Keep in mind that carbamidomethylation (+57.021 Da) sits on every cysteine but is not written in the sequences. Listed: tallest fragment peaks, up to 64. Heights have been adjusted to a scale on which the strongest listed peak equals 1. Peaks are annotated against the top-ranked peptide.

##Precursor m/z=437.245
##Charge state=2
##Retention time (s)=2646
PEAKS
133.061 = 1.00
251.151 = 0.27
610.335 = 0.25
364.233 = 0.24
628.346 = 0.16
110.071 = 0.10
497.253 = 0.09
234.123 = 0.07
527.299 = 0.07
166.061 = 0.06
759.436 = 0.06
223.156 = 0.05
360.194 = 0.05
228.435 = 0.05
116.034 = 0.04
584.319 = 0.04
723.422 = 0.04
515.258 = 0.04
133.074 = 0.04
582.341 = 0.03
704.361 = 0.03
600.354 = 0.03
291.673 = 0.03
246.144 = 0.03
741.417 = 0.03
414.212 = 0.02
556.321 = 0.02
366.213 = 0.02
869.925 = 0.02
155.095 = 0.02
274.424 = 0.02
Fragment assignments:
110.07 → Imm-H
116.03 → y1-NH3+
133.06 → y1+
223.16 → a2+
246.14 → y2+
251.15 → b2+
364.23 → b3+
414.21 → internal HLY
515.26 → internal HLYT
527.30 → b4+
600.35 → a5+
610.34 → b5-H2O+
628.35 → b5+
723.42 → b6-H2O+
Ranked matches:
* IHLYTLN (confidence 98%)
Modifications: none | Molecular formula: C41H64N10O11 | Calculated mass: 872.4756 Da | Intensity explained: 77% | Backbone bonds with an ion: 5 of 6 | Taxon: Rattus norvegicus | Precursor neutral mass: 872.475 Da

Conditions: organism=Rattus norvegicus. The study profiles the proteins in two decellularized rat-derived scaffolds to judge their capacity to induce vascular regeneration as vascular grafts. It compares a decellularized polycaprolactone fiber skeleton reinforced biotube with decellularized thoracic artery using label-free proteomics. The sample: material: decellularized polycaprolactone fiber reinforced biotube. Enzyme used for proteolysis: trypsin. Fragmentation was carried out by HCD, with Orbitrap Fusion as the instrument.